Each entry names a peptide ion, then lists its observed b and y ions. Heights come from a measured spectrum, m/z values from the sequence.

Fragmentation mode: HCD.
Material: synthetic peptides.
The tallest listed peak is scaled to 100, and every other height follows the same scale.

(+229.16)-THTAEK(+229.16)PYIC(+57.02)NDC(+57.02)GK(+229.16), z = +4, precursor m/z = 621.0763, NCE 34
```
217.152 = 2% [y2²⁺]
234.642 = 5% [b2²⁺]
285.166 = 11% [b3²⁺]
297.168 = 8% [y3²⁺]
320.684 = 8% [b4²⁺]
331.218 = 5% [b1]
376.226 = 30% [b6³⁺]
376.276 = 19% [y1]
385.206 = 8% [b5²⁺]
408.576 = 16% [b7³⁺]
411.702 = 1% [y5²⁺]
433.297 = 83% [y2]
462.931 = 38% [b8³⁺]
468.277 = 12% [b2]
491.718 = 2% [y6²⁺]
500.626 = 12% [b9³⁺]
553.969 = 4% [b10³⁺]
563.835 = 100% [b6²⁺]
569.324 = 3% [b3]
591.983 = 3% [b11³⁺]
593.328 = 48% [y3]
612.361 = 7% [b7²⁺]
614.648 = 17% [y11³⁺]
630.326 = 13% [b12³⁺]
678.318 = 4% [y9²⁺]
693.893 = 49% [b8²⁺]
708.355 = 24% [y4]
750.435 = 36% [b9²⁺]
769.404 = 6% [b5]
822.398 = 18% [y5]
830.450 = 8% [b10²⁺]
887.472 = 6% [b11²⁺]
944.985 = 10% [b12²⁺]
982.428 = 9% [y6]
```

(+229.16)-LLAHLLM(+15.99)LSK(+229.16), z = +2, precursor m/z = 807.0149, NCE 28
```
343.254 = 50% [b1]
376.276 = 50% [y1]
456.338 = 70% [b2]
463.308 = 30% [y2]
527.375 = 100% [b3]
543.831 = 30% [y7²⁺]
576.392 = 20% [y3]
635.891 = 20% [y9²⁺]
664.434 = 60% [b4]
723.427 = 30% [y4]
777.518 = 70% [b5]
836.511 = 50% [y5]
890.602 = 40% [b6]
949.595 = 40% [y6]
1086.654 = 50% [y7]
1157.691 = 20% [y8]
```

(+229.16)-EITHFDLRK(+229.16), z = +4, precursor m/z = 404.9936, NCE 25
```
323.234 = 100% [y3²⁺]
348.877 = 6% [y6³⁺]
355.705 = 9% [b4²⁺]
359.213 = 6% [b1]
376.276 = 3% [y1]
380.748 = 4% [y4²⁺]
382.559 = 1% [y7³⁺]
414.566 = 1% [b8³⁺]
429.240 = 2% [b5²⁺]
454.282 = 21% [y5²⁺]
472.297 = 9% [b2]
486.753 = 50% [b6²⁺]
522.811 = 14% [y6²⁺]
573.345 = 14% [b3]
710.403 = 1% [b4]
```

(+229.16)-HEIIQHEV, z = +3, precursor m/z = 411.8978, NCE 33
```
118.086 = 5% [y1]
184.118 = 19% [b1²⁺]
247.129 = 2% [y2]
248.639 = 32% [b2²⁺]
305.182 = 19% [b3²⁺]
313.169 = 2% [y5²⁺]
361.724 = 10% [b4²⁺]
367.229 = 88% [b1]
384.188 = 42% [y3]
425.753 = 13% [b5²⁺]
496.272 = 100% [b2]
512.246 = 8% [y4]
558.804 = 1% [b7²⁺]
609.356 = 42% [b3]
625.330 = 13% [y5]
722.440 = 24% [b4]
738.414 = 2% [y6]
850.498 = 22% [b5]
```

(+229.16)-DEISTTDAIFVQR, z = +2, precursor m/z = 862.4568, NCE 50
```
175.119 = 51% [y1]
303.178 = 9% [y2]
345.197 = 100% [b1]
402.246 = 5% [y3]
474.240 = 89% [b2]
549.314 = 3% [y4]
587.324 = 29% [b3]
662.398 = 1% [y5]
674.356 = 15% [b4]
733.436 = 8% [y6]
775.404 = 5% [b5]
876.451 = 2% [b6]
991.478 = 18% [b7]
1062.515 = 3% [b8]
```

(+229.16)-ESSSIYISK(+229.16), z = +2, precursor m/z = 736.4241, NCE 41
```
359.213 = 51% [b1]
376.276 = 47% [y1]
446.245 = 26% [b2]
463.308 = 84% [y2]
533.277 = 32% [b3]
576.392 = 42% [y3]
620.309 = 100% [b4]
733.393 = 85% [b5]
739.455 = 57% [y4]
852.539 = 12% [y5]
896.456 = 93% [b6]
939.571 = 12% [y6]
1009.540 = 32% [b7]
1026.603 = 11% [y7]
1096.572 = 10% [b8]
1113.635 = 21% [y8]
```

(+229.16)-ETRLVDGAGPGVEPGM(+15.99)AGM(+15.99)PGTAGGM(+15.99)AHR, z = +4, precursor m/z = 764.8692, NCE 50
```
175.119 = 42% [y1]
308.684 = 14% [b3²⁺]
312.178 = 9% [y2]
322.650 = 1% [y6²⁺]
359.213 = 11% [b1]
365.226 = 2% [b4²⁺]
383.215 = 12% [y3]
414.761 = 3% [b5²⁺]
460.260 = 4% [b2]
472.274 = 54% [b6²⁺]
500.785 = 8% [b7²⁺]
536.303 = 12% [b8²⁺]
564.814 = 42% [b9²⁺]
587.272 = 1% [y5]
613.341 = 21% [b10²⁺]
616.362 = 5% [b3]
641.851 = 100% [b11²⁺]
644.293 = 5% [y6]
691.385 = 24% [b12²⁺]
715.330 = 3% [y7]
755.907 = 24% [b13²⁺]
804.433 = 2% [b14²⁺]
816.378 = 2% [y8]
828.514 = 4% [b5]
832.944 = 4% [b15²⁺]
873.400 = 2% [y9]
906.462 = 54% [b16²⁺]
943.541 = 37% [b6]
970.452 = 3% [y10]
1000.562 = 5% [b7]
1071.600 = 5% [b8]
1128.621 = 22% [b9]
1225.674 = 1% [b10]
1282.695 = 14% [b11]
1381.764 = 2% [b12]
1510.806 = 2% [b13]
```